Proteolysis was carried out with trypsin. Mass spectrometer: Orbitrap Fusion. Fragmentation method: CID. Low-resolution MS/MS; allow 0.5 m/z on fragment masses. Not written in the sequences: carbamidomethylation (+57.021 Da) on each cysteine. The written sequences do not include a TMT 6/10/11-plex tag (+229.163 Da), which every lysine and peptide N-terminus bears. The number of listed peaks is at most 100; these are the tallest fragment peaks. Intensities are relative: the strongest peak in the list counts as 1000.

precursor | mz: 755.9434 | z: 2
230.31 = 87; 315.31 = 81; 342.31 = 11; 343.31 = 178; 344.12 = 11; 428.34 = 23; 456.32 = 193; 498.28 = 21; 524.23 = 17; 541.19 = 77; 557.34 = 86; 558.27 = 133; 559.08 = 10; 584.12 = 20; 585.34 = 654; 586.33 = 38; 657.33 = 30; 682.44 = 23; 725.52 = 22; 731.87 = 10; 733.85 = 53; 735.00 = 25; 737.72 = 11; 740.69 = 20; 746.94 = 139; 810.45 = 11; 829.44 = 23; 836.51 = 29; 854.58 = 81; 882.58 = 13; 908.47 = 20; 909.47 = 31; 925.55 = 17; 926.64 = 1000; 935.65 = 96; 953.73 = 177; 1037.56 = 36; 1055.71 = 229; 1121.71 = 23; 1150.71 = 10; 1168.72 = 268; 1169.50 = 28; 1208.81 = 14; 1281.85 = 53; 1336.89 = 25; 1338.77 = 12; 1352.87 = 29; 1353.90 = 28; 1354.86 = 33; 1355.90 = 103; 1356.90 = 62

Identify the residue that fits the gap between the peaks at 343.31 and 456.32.
With a residue mass of 113.08, leucine or isoleucine (L/I) matches the gap of 113.01.

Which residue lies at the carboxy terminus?
Arginine, symbol R.

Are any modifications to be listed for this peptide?
No, there is none to report.

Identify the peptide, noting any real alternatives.
LLEPATVPASQR
Posterior probability: 0.99
Other candidates: none in contention

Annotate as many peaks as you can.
{"y5": 558.27, "y6": 657.33, "y8": 829.44, "y9": 926.64, "y10": 1055.71, "y11": 1168.72, "b1": 343.31, "b2": 456.32, "b3": 585.34, "b4": 682.44, "b6": 854.58, "b7": 953.73, "b9": 1121.71, "b10": 1208.81, "b11": 1336.89, "y5-NH3": 541.19, "y9-NH3": 909.47, "y10-H2O": 1037.56, "y11-H2O": 1150.71, "b6-H2O": 836.51, "b7-H2O": 935.65, "a1": 315.31, "a2": 428.34, "a3": 557.34, "a5": 725.52, "prec-H2O^2": 746.94, "y5+i": 559.08, "b3+i": 586.33}

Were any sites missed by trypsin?
Count: 0.

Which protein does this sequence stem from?
Coatomer subunit gamma (PAPYR_2264, A0ABQ8UPY7), residues 643 to 654.

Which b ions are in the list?
b1, b2, b3, b4, b6, b7, b9, b10 and b11.